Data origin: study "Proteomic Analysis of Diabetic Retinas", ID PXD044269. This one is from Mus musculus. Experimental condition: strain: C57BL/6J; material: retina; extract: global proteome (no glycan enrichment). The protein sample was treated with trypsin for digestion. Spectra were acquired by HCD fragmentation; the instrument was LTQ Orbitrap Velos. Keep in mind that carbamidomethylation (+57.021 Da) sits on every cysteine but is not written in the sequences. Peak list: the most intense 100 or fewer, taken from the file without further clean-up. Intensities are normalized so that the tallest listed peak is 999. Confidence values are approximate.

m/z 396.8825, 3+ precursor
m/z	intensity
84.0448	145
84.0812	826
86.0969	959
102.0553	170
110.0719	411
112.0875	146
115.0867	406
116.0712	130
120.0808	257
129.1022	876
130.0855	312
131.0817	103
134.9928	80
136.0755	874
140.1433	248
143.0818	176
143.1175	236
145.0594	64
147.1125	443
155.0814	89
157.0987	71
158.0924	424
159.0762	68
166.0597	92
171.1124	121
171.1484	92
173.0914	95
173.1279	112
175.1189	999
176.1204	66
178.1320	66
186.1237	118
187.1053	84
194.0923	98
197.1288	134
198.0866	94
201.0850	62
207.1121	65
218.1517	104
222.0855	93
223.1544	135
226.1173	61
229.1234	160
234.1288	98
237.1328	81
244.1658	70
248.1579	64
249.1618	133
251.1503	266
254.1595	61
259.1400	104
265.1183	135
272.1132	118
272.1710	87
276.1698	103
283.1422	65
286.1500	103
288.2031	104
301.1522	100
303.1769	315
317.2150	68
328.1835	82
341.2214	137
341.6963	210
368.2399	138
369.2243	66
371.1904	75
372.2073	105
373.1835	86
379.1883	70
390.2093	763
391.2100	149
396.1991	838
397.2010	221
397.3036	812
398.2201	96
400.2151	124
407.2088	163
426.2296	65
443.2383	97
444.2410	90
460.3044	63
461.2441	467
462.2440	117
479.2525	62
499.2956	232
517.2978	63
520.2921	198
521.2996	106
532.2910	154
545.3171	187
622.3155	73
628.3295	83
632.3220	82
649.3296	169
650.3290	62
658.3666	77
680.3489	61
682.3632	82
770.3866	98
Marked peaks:
imm K-NH3	84.0812
imm L/I	86.0969
imm R-NH3	112.0875
y1-NH3	158.0924
y1	175.1189
y1 iso1	176.1204
b2	186.1237
b3-H2O	283.1422
y3-NH3	286.1500
b3	301.1522
y3	303.1769
y4-NH3	373.1835
y4	390.2093
y4 iso1	391.2100
b4	400.2151
y5-H2O	443.2383
y5	461.2441
y5 iso1	462.2440
y6	532.2910
First choice: GKDVLGSAASGAR
Match confidence: 0.99
Modified residues: none | Calculated monoisotopic mass: 1187.6258 Da | Precursor error: -0.1 ppm | Backbone bonds with an ion: 8 of 12